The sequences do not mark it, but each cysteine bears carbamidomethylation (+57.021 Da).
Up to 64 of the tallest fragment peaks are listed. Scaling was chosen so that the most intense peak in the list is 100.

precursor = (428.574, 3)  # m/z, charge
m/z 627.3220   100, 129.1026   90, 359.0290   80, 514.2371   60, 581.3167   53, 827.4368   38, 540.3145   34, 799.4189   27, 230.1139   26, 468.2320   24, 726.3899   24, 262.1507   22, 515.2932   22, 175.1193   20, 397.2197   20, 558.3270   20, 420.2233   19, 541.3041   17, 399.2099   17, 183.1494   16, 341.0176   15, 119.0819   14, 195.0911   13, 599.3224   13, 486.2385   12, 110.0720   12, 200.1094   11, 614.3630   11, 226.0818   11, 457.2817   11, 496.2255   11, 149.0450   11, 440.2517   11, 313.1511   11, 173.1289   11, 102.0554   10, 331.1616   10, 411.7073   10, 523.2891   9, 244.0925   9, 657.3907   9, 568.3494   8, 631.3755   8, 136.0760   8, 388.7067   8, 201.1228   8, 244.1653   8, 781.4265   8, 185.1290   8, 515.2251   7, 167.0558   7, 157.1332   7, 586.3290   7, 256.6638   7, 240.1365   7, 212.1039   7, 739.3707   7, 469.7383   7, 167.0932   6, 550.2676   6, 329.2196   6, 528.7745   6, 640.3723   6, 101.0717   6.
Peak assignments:
m/z 175.12: y_1
m/z 262.15: y_2
m/z 399.21: y_3
m/z 200.11: y_3(2+)
m/z 514.24: y_4
m/z 627.32: y_5
m/z 726.39: y_6
m/z 827.44: y_7
m/z 528.77: y_9(2+)
m/z 329.22: b_3
m/z 457.28: b_4
m/z 558.33: b_5
m/z 657.39: b_6
m/z 496.23: y_4-18
m/z 469.74: y_8-17(2+)
m/z 440.25: b_4-17
m/z 540.31: b_5-18
m/z 541.30: b_5-17
m/z 640.37: b_6-17
m/z 313.15: internal TQT-18
m/z 331.16: internal TQT
m/z 101.07: imm(Q)
m/z 110.07: imm(H)
Peptide: KVTQTVLS[+27.9949]HSR [high]
PTMs: formylation on S8
Calculated mass: 1282.6993 Da
Bond coverage: 9 of 10
Protein: Biotin carboxylase (SMACR_09567, A0A8S8ZG96)
Protein positions: 958-968
Taxon: Sordaria macrospora
Neutral mass: 1282.700 Da
Stretches of unproven order: K1-V2

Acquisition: In terms of species, the sample is from Sordaria macrospora. Conditions of this sample: material: mycelium; medium: Sordaria Westergaard's medium with 50 nM biotin and 40 mg/L arginine; time: 4 days growth; treatment: biotin boost 10 µM, 30 min; extract: biotin affinity purification (Strep-Tactin). Proteolysis was carried out with trypsin. MS instrument: Q Exactive HF. Fragments with a clear isotope pattern were recalculated as singly charged ions.